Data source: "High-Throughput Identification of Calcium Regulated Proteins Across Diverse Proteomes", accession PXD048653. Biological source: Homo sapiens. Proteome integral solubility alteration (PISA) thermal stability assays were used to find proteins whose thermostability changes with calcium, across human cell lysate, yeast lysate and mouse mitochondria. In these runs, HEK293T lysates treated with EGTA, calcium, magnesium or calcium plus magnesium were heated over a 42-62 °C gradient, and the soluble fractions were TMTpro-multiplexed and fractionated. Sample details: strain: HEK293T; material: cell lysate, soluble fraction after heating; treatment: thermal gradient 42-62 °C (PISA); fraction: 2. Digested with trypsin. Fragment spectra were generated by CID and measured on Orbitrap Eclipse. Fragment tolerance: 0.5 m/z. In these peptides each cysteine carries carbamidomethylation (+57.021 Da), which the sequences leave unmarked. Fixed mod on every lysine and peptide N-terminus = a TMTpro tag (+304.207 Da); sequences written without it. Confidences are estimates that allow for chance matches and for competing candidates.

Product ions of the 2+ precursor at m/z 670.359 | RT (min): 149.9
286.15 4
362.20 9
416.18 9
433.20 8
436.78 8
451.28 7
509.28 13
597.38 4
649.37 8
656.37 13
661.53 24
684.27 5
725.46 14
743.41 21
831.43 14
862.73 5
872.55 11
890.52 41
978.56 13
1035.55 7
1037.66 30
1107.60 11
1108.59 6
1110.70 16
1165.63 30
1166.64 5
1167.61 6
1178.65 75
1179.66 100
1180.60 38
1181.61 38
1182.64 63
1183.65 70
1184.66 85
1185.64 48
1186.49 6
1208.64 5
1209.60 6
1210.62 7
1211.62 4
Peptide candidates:
#1 GFFSFFQR (99%)
Theoretical neutral mass: 1338.7045 Da; Intensity explained: 30%; Source protein: Cordon-bleu protein-like 1 (COBLL1, Q53SF7); Residues: 239-246
Peak identities:
286.15 4 y2-NH3
362.20 9 b1
416.18 9 y6++
433.20 8 y3-NH3
436.78 8 ?
451.28 7 ?
509.28 13 b2
597.38 4 y4
649.37 8 ?
656.37 13 b3
661.53 24 p-H2O++
684.27 5 y5
725.46 14 b4-H2O
743.41 21 b4
831.43 14 y6
862.73 5 ?
872.55 11 b5-H2O
890.52 41 b5
978.56 13 y7
1035.55 7 ?
1037.66 30 b6
1107.60 11 ?
1108.59 6 ?
1110.70 16 ?
1165.63 30 b7
1166.64 5 b7 iso1
1167.61 6 ?
1178.65 75 ?
1179.66 100 ?
1180.60 38 ?
1181.61 38 ?
1182.64 63 ?
1183.65 70 ?
1184.66 85 ?
1185.64 48 ?
1186.49 6 ?
1208.64 5 ?
1209.60 6 ?
1210.62 7 ?
1211.62 4 ?